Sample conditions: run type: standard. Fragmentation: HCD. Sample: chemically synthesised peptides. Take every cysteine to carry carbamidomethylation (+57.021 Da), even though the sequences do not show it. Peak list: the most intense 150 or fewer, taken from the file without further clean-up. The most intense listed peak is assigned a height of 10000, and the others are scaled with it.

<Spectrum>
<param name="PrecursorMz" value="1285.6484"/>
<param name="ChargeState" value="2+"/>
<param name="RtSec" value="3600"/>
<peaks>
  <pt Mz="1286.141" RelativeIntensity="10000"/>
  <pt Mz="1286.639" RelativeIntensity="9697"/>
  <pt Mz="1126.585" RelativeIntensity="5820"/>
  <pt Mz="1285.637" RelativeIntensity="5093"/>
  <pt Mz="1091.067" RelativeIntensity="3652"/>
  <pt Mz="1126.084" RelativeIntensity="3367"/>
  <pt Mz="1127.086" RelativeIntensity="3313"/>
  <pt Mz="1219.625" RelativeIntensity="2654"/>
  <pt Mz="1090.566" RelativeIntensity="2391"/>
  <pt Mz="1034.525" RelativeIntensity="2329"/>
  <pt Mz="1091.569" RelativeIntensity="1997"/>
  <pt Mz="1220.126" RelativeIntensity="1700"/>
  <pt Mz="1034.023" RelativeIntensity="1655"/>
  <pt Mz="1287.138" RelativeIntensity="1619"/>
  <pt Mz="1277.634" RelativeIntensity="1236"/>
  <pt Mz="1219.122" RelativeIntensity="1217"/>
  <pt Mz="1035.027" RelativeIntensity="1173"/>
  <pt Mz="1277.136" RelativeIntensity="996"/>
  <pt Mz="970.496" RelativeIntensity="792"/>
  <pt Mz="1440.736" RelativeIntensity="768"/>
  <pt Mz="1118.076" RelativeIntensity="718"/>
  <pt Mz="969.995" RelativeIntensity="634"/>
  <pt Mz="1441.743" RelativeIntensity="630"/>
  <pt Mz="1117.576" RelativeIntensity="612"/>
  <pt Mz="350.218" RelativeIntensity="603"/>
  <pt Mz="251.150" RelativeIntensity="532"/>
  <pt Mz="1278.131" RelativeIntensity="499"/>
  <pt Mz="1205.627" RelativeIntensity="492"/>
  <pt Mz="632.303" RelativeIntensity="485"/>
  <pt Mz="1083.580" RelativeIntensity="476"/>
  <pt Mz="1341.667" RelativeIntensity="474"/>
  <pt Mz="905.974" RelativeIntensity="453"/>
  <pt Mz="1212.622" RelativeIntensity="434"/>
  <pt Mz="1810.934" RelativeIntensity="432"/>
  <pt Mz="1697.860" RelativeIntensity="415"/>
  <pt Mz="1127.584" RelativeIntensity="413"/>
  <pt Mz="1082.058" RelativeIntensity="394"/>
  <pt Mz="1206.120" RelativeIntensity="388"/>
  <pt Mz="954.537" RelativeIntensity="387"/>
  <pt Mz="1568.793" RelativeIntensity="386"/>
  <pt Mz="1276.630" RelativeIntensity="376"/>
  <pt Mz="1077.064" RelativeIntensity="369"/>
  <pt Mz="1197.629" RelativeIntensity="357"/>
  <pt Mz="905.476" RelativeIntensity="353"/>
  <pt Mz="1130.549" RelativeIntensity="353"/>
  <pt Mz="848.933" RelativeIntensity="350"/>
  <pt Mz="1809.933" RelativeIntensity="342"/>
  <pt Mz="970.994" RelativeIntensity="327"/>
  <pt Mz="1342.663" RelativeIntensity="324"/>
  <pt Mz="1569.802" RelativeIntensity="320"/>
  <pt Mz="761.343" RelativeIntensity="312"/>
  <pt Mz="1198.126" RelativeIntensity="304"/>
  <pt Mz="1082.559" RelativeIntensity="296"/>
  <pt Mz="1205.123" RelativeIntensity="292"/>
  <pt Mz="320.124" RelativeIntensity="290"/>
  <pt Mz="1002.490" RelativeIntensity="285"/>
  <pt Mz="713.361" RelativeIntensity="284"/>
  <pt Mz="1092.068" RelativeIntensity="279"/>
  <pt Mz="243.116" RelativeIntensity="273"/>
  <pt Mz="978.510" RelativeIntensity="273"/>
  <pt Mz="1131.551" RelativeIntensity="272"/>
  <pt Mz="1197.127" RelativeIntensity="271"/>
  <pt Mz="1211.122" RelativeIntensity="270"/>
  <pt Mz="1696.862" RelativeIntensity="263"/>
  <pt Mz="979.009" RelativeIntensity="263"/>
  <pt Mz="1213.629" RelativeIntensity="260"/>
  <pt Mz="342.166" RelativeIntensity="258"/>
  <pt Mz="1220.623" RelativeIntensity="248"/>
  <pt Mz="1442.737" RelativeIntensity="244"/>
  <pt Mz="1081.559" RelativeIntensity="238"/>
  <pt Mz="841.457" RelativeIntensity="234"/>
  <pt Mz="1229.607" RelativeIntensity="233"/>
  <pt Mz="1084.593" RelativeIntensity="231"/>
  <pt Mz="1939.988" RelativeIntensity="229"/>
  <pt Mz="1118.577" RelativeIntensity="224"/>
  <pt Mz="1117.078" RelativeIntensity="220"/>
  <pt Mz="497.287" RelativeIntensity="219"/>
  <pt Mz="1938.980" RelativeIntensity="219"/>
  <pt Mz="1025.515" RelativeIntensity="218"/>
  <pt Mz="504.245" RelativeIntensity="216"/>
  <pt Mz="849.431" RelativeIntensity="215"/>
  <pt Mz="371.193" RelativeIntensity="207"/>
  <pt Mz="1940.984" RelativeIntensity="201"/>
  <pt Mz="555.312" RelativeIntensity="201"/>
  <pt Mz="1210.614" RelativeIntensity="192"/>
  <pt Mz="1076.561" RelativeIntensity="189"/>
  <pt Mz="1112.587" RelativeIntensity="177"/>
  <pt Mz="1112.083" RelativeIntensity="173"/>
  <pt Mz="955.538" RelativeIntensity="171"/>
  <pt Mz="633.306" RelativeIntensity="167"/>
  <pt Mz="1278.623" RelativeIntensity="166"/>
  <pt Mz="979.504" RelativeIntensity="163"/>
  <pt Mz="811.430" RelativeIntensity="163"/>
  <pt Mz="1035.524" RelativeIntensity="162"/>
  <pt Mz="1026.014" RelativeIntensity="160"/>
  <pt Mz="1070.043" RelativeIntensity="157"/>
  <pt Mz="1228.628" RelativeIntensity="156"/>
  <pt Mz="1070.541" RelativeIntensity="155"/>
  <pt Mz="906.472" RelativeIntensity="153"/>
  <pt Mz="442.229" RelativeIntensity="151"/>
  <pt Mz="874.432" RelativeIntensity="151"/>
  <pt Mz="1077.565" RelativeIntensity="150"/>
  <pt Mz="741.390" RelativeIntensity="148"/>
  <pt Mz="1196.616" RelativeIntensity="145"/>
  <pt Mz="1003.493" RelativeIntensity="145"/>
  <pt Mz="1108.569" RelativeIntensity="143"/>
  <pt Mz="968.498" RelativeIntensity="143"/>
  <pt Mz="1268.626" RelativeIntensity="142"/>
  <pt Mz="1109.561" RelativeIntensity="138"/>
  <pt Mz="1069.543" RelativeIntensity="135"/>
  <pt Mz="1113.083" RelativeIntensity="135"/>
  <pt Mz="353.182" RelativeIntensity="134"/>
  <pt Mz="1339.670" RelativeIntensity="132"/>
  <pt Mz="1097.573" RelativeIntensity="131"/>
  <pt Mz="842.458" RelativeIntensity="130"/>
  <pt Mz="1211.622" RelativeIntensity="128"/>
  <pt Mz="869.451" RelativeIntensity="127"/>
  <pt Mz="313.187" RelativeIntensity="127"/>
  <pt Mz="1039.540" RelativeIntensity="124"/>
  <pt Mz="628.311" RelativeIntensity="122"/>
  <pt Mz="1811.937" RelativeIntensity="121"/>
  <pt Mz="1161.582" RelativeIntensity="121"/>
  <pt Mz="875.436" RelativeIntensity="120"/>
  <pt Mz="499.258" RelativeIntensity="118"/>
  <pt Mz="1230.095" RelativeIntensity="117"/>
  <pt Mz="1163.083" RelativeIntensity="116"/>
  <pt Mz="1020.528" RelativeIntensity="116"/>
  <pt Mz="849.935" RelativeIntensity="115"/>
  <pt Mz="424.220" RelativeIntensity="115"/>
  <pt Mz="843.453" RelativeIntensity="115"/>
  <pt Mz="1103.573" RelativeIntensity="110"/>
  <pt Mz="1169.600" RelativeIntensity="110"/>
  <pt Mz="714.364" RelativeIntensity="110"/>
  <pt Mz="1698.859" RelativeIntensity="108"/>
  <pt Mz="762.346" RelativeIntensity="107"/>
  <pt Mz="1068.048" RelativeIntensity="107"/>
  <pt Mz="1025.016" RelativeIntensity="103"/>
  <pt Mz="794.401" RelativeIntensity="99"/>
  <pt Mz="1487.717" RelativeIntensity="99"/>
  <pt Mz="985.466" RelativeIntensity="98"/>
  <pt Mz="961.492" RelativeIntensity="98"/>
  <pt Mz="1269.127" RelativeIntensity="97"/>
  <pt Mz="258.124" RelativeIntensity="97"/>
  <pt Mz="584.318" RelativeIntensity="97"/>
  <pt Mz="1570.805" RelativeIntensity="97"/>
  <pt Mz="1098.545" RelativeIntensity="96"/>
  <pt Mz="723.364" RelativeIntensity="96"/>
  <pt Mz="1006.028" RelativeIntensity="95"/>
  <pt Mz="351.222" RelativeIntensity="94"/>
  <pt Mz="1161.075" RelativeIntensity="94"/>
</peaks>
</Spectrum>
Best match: LHVFSEKLEEEVQQLEQLAWD [near certain, 99%]
PTMs: none | Molecular formula: C116H176N28O38 | Measured neutral mass: 2569.282 Da | Order taken from the database: L1-H2
Peak labels:
y2: 320.124
y4: 504.245
y5: 632.303
y6: 761.343
y7: 874.432
y8: 1002.490
y9: 1130.549
y10: 1229.607
b2: 251.150
b3: 350.218
b4: 497.287
b5: 584.318
b6: 713.361
b7: 841.457
b8: 954.537
b9: 1083.580
b10: 1212.622
b11: 1341.667
b12: 1440.736
b13: 1568.793
b14: 1696.862
b14 2+: 848.933
b15: 1809.933
b15 2+: 905.476
b16: 1938.980
b16 2+: 969.995
b17 2+: 1034.023
b18 2+: 1090.566
b19 2+: 1126.084
b20 2+: 1219.122
y8-NH3: 985.466
b17-H2O 2+: 1025.016
b17-NH3 2+: 1025.515
b18-H2O 2+: 1081.559
b18-NH3 2+: 1082.058
b19-H2O 2+: 1117.078
b19-NH3 2+: 1117.576
b20-NH3 2+: 1210.614
precursor-H2O 2+: 1276.630
precursor-NH3 2+: 1277.136
precursor 2+: 1285.637
internal AW: 258.124
internal QLA: 313.187
internal QLE-H2O: 353.182
internal QLE: 371.193
internal EQLA: 442.229
b3 iso1: 351.222
y5 iso1: 633.306
b6 iso1: 714.364
y6 iso1: 762.346
b7 iso1: 842.458
b14 2+ iso1: 849.431
b14 2+ iso2: 849.935
y7 iso1: 875.436
b15 2+ iso1: 905.974
b15 2+ iso2: 906.472
b8 iso1: 955.538
b16 2+ iso1: 970.496
b16 2+ iso2: 970.994
y8 iso1: 1003.493
b17-NH3 2+ iso1: 1026.014
b17 2+ iso1: 1034.525
b17 2+ iso2: 1035.027
b17 2+ iso3: 1035.524
b18-NH3 2+ iso1: 1082.559
b18 2+ iso1: 1091.067
b18 2+ iso2: 1091.569
b18 2+ iso3: 1092.068
b19-NH3 2+ iso1: 1118.076
b19-NH3 2+ iso2: 1118.577
b19 2+ iso1: 1126.585
b19 2+ iso2: 1127.086
b19 2+ iso3: 1127.584
y9 iso1: 1131.551
b20-NH3 2+ iso1: 1211.122
b20-NH3 2+ iso2: 1211.622
b10 iso1: 1213.629
b20 2+ iso1: 1219.625
b20 2+ iso2: 1220.126
b20 2+ iso3: 1220.623
precursor-NH3 2+ iso1: 1277.634
precursor-NH3 2+ iso2: 1278.131
precursor-NH3 2+ iso3: 1278.623
precursor 2+ iso1: 1286.141
precursor 2+ iso2: 1286.639
precursor 2+ iso3: 1287.138
b11 iso1: 1342.663
b12 iso1: 1441.743
b12 iso2: 1442.737
b13 iso1: 1569.802
b13 iso2: 1570.805
b14 iso1: 1697.860
b14 iso2: 1698.859
b15 iso1: 1810.934
b15 iso2: 1811.937
b16 iso1: 1939.988
b16 iso2: 1940.984